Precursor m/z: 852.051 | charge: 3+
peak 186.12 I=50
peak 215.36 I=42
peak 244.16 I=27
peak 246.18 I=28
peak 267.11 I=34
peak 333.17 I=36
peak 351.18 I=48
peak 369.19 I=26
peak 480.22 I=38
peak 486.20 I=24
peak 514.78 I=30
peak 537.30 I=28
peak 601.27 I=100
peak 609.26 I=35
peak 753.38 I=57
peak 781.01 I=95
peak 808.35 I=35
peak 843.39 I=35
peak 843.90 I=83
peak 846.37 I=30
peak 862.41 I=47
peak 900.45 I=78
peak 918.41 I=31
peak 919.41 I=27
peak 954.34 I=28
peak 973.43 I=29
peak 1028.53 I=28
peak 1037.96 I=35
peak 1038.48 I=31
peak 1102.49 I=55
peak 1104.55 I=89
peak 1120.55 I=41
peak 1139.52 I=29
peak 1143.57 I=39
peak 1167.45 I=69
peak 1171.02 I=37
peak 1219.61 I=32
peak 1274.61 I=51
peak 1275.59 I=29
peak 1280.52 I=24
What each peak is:
781.01 y(20)^3
900.45 y(8)
1167.45 b(10)
753.38 y(7)
1102.49 y(19)^2
1274.61 y(11)
186.12 a(2)
351.18 b(3)
1143.57 y(10)
480.22 b(4)
1171.02 y(20)^2
333.17 b(3)-H2O
609.26 b(5)
1037.96 y(18)^2
808.35 b(7)
267.11 int HE
514.78 y(9)^2
846.37 precursor-NH3^3
973.43 y(17)^2
246.18 y(2)
537.30 y(5)
1028.53 y(9)
919.41 b(8)-H2O
1280.52 b(11)
Peptide candidates:
#1 NVHEEAQEDDIMDKFSEYGAVK - almost certain
Modified residues: none
Formula: C109H164N28O41S
Matched intensity: 59%
Bonds covered: 13 of 21
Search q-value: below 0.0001
Protein match: RNA-binding protein 8A (Esi_0189_0043, D7FPG0)
Order taken from the database: N1-V2, A6-Q7, E8-D10, S16-E17, Y18-A20, V21-K22

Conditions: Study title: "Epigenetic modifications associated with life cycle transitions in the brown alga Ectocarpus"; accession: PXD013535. The biological source of the sample is Ectocarpus siliculosus. The protease here was trypsin. Fragmentation by HCD; spectra measured on Q Exactive HF-X.